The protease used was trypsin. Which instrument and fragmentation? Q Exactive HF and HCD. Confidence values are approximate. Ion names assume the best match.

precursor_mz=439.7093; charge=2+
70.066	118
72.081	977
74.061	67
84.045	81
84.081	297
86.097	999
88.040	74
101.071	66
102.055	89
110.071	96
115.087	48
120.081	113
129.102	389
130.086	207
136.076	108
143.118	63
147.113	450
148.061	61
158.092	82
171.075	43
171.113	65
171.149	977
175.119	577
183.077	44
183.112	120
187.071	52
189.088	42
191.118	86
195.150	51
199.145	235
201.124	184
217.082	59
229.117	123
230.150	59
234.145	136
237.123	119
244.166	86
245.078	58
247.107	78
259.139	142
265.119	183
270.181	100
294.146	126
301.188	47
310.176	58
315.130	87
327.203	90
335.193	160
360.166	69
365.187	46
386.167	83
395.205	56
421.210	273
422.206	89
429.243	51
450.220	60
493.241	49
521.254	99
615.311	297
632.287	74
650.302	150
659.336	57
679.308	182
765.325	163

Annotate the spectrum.
147.11 is y1 | 234.15 is y2 | 335.19 is y3 | 450.22 is y4 | 521.25 is y5 | 650.30 is y6 | 765.33 is y7 | 229.12 is b2 | 129.10 is y1-H2O | 130.09 is y1-NH3 | 632.29 is y6-H2O | 201.12 is a2 | 74.06 is immonium T | 84.05 is immonium E-H2O | 84.08 is immonium K-NH3 | 86.10 is immonium L/I | 88.04 is immonium D | 102.06 is immonium E

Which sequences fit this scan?
LDEADTSK 0.99